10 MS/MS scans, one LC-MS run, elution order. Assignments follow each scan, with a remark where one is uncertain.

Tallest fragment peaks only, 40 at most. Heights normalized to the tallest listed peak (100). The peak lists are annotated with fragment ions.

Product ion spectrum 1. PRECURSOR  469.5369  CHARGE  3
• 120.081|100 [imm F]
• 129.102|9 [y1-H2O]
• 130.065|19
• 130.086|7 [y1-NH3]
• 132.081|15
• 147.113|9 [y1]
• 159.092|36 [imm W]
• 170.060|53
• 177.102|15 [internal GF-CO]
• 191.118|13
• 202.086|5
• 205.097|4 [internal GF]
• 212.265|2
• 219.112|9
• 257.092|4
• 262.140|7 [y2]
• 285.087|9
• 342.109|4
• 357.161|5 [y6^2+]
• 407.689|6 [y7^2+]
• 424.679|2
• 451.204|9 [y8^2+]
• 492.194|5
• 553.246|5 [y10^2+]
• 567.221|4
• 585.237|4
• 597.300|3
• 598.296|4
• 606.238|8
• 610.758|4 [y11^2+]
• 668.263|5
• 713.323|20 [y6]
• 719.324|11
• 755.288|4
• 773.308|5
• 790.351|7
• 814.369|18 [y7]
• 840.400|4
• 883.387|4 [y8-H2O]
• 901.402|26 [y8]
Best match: WDGFSTGAH(+57.02)EDK (more likely than not, 65%); WDGFSTGAHE(+57.02)DK (less likely, 10%)
Same sequence; the site is what is uncertain.

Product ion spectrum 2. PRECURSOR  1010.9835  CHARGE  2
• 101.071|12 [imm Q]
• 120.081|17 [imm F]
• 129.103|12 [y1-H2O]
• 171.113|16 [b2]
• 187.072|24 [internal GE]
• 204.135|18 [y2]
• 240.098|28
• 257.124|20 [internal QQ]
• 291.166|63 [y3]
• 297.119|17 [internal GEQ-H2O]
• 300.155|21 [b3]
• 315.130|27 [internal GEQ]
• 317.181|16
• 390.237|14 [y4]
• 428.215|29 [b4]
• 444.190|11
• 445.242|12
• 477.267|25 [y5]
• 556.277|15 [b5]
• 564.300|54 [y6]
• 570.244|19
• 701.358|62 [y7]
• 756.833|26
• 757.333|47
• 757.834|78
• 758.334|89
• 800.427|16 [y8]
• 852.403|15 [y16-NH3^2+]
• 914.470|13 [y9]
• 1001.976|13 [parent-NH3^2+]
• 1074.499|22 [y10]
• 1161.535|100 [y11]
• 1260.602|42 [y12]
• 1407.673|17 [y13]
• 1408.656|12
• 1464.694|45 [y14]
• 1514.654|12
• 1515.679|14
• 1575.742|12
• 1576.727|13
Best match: IGEQQGFVSC(+57.02)NVHSSVSGK selected as M+1 (almost certain, 99%)

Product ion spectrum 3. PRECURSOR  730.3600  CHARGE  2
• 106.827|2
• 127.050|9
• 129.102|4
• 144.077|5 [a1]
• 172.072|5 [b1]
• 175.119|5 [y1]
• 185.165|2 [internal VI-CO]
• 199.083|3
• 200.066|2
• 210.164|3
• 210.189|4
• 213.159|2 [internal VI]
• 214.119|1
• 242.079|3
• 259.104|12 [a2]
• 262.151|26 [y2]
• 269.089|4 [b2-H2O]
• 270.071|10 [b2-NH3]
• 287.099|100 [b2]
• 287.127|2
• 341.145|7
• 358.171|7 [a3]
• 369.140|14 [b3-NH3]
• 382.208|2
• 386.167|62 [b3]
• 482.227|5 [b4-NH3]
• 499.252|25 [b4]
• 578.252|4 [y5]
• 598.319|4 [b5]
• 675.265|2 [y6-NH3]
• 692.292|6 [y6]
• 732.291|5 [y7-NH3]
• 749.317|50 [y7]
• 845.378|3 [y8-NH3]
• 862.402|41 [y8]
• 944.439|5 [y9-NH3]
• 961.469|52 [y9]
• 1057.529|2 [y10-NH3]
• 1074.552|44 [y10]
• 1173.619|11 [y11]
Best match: (+57.02)-NDVIVLGNSNDSR (about even, 40%); (+57.02)-NDVLVLGNSNDSR (about even, 40%)
These differ only by I and L, which have the same mass.

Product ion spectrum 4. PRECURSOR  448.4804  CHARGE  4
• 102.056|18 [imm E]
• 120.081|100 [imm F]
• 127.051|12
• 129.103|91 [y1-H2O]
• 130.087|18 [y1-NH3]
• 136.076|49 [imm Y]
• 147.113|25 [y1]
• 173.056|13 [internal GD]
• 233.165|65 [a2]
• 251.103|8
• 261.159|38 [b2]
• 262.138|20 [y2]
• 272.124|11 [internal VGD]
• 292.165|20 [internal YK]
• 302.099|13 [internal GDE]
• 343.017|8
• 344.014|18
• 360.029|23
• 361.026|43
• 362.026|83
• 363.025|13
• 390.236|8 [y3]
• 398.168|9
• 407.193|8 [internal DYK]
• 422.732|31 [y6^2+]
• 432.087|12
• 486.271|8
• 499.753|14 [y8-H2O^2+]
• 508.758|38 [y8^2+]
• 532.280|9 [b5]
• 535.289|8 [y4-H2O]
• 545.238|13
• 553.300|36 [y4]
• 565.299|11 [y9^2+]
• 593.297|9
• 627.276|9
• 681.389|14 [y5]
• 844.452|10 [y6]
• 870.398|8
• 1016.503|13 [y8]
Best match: FIVGDEIGDYKYKDK selected as M+1 (almost certain, 99%)

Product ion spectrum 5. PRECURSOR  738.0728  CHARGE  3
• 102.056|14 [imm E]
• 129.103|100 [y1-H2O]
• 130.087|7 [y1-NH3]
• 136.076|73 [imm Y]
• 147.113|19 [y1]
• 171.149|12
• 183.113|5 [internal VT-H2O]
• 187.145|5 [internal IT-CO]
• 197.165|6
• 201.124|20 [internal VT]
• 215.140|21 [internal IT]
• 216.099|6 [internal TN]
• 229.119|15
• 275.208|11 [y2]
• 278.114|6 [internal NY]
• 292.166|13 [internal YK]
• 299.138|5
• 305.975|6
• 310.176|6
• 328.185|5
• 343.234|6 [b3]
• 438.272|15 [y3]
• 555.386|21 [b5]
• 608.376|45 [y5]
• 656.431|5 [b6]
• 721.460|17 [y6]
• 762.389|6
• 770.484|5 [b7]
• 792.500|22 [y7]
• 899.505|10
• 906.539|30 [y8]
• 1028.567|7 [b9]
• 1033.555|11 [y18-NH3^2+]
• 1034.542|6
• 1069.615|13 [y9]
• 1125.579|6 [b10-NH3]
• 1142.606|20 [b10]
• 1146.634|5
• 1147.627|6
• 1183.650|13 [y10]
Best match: KITLVTNEENYNAIGLYKK selected as M+1 (almost certain, 99%)

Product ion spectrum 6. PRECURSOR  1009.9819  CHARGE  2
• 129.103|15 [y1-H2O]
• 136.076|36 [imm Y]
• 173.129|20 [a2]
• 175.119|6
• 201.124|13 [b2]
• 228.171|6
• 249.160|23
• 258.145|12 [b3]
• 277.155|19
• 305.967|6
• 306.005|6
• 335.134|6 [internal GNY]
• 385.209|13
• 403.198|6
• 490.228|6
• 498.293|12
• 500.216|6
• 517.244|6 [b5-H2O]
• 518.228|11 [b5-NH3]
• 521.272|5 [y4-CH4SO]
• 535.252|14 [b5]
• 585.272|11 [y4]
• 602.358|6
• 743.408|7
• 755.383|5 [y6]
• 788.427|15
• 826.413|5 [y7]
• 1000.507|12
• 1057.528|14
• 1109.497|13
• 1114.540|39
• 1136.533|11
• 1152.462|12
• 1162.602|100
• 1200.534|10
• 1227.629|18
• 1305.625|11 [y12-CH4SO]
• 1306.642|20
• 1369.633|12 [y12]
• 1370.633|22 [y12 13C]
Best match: SLGNYIGIDEEAGIM(+15.99)YQK selected as M+2 (highly likely, 90%)

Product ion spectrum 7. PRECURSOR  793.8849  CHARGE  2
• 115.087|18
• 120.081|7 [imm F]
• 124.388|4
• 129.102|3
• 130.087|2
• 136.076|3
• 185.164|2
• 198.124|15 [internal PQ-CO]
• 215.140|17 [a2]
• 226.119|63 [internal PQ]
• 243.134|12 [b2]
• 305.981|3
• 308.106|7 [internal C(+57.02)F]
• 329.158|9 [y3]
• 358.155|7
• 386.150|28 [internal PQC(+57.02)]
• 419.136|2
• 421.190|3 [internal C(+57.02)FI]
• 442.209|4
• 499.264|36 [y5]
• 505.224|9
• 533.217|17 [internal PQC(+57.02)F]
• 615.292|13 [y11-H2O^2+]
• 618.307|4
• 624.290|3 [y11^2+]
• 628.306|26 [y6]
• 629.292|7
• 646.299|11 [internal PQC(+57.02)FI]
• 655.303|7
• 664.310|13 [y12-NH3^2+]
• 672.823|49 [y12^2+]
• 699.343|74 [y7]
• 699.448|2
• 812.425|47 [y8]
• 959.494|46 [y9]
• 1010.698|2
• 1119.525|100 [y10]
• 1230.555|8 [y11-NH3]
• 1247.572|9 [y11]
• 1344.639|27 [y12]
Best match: LEPQC(+57.02)FIAEGID(-18.01)GR (highly likely, 85%)

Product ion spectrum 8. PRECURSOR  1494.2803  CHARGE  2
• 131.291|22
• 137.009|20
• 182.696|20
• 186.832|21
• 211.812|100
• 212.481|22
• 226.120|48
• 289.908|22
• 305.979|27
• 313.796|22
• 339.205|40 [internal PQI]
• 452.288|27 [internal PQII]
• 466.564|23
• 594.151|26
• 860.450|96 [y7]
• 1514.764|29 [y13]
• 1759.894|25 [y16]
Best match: LTQQPQIISFAGGMPAPELFPVEEMKK selected as M+1 (about even, 60%)

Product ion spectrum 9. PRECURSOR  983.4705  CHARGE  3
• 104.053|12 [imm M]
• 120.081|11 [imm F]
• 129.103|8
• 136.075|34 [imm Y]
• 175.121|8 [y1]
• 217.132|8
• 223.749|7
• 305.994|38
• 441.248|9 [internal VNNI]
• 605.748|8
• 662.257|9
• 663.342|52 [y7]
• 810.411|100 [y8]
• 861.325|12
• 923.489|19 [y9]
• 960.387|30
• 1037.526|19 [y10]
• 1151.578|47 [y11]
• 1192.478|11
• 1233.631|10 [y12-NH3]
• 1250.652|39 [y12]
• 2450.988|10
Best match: GIPFENDEEVYSM(+15.99)AVVNNIFGGSISSR selected as M+1 (highly likely, 85%)

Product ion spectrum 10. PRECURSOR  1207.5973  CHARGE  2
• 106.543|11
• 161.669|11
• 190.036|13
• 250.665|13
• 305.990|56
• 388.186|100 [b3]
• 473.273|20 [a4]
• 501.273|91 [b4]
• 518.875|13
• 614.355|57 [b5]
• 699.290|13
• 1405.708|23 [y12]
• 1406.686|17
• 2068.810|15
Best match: (+26.02)-VFDIIMYTPYGTTYNSYVLK (about even, 40%)

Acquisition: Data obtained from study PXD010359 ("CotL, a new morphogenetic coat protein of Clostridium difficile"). The sample comes from Clostridioides difficile 630. Conditions of this sample: strain: 630; material: spores; extract: total spore proteins, urea 8 M. Protein digestion was performed with trypsin. The peptide ions were fragmented by HCD; the mass spectrometer was Q Exactive HF.